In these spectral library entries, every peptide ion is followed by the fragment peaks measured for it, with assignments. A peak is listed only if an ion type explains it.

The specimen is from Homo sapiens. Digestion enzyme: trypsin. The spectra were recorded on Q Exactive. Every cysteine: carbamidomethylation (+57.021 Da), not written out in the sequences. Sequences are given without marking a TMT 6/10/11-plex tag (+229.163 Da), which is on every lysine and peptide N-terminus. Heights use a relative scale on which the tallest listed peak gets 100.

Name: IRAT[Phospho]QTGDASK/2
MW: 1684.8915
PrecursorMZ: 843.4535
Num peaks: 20
230.1699 65 cleaved tag
315.2592 7 a1
343.2538 5 b1
376.2754 19 y1
463.3074 16 y2
471.3593 5 a2
482.3293 8 b2-NH3
499.3546 15 b2
534.3436 37 y3
542.3968 5 a3
553.3706 5 b3-NH3
649.3721 5 y4
653.4282 36 b4-H3PO4
706.3930 9 y5
794.4630 100 precursor-H3PO4++
807.4436 8 y6
918.4701 6 y7-NH3
935.4955 8 y7
1054.5846 30 b8-H3PO4
1212.6636 5 b10-H3PO4
Estimated probability: 99%

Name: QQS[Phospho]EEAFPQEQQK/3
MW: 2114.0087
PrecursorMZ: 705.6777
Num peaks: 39
120.0807 100 imm(F)
198.1235 18 int. PQ-CO
226.1184 69 int. PQ
230.1700 100 cleaved tag
240.0977 15 int. QE-H2O
258.1082 17 int. QE
330.2337 12 a1
355.1604 21 int. PQE
358.2284 36 b1
376.2756 78 y1
436.2450 10 y5-H2O++
458.2927 7 a2
483.2204 6 int. PQEQ
485.2630 7 y6-NH3++
486.2872 33 b2
486.3235 5 y2-H2O
487.3083 20 y2-NH3
493.7786 7 y6++
504.3336 54 y2
555.3087 32 b3-H3PO4
614.3812 8 y3-H2O
615.3667 26 y3-NH3
632.3922 42 y3
684.3512 39 b4-H3PO4
743.4226 16 y4-H2O
744.4122 5 y4-NH3
761.4352 51 y4
782.3275 7 b4
813.3929 69 b5-H3PO4
872.4656 22 y5-NH3
884.4308 63 b6-H3PO4
889.4904 13 y5
911.3698 31 b5
954.4150 6 a6
982.4062 24 b6
986.5486 25 y6
1031.4984 22 b7-H3PO4
1101.4785 6 a7
1129.4835 7 b7
Estimated probability: 99%

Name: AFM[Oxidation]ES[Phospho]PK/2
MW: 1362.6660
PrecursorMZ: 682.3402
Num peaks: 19
120.0804 2 imm(F)
230.1697 100 cleaved tag
273.2118 20 a1
301.2065 39 b1
376.2745 17 y1
420.2800 43 a2
448.2745 25 b2
473.3277 73 y2
531.3115 15 b3-CH4SO
542.3489 9 y3-H3PO4
595.3121 3 b3
633.3515 4 precursor-H3PO4++
650.3381 2 precursor-CH4SO++
660.3568 13 b4-CH4SO
671.3903 9 y4-H3PO4
696.3610 2 a4
706.3477 2 b4-H2O
724.3561 3 b4
793.3755 5 b5-H3PO4
Estimated probability: 99%

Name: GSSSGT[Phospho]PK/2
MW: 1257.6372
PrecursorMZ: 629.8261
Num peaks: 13
230.1694 72 cleaved tag
287.1915 9 b1
346.2289 8 a2
374.2235 7 b2
376.2751 12 y1
461.2566 12 b3
473.3275 100 y2
520.2922 9 a4
548.2848 10 b4
580.8368 81 precursor-H3PO4++
605.3112 13 b5
688.3430 85 b6-H3PO4
785.3961 10 b7-H3PO4
Estimated probability: 98%